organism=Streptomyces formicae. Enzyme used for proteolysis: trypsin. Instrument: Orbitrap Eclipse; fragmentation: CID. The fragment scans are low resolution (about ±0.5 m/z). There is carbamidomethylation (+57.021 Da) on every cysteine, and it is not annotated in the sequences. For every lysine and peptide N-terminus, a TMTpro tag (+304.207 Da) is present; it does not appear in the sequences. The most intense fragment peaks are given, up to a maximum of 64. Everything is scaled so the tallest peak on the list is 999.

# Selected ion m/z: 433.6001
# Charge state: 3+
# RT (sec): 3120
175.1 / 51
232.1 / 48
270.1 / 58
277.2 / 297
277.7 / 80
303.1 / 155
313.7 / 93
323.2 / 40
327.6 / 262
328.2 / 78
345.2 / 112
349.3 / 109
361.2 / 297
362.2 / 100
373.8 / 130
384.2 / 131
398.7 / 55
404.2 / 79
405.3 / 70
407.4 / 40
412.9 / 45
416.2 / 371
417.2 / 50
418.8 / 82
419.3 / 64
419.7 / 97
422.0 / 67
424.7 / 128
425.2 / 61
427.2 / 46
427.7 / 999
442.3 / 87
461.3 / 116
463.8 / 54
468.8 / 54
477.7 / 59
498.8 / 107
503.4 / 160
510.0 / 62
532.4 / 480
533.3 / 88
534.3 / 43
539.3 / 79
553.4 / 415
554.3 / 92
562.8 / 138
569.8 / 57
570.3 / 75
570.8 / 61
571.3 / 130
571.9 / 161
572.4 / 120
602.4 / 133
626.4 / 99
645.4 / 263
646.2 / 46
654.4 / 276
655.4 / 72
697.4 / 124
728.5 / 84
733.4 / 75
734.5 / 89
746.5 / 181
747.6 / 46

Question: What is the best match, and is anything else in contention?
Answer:
1. GVALTHLQR (confidence 99%)

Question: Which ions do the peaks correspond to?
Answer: 175.1 (y1) | 303.1 (y2) | 416.2 (y3) | 553.4 (y4) | 277.2 (y4++) | 654.4 (y5) | 327.6 (y5++) | 384.2 (y6++) | 419.7 (y7++) | 461.3 (b2) | 532.4 (b3) | 645.4 (b4) | 323.2 (b4++) | 746.5 (b5) | 373.8 (b5++) | 442.3 (b6++) | 498.8 (b7++) | 562.8 (b8++) | 728.5 (b5-H2O) | 427.7 (precursor-H2O+++) | 417.2 (y3 M+1) | 533.3 (b3 M+1) | 554.3 (y4 M+1) | 646.2 (b4 M+1) | 655.4 (y5 M+1) | 747.6 (b5 M+1)

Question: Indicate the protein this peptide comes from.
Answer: Putative small membrane protein (KY5_3726, A0A291QB96), residues 90 to 98.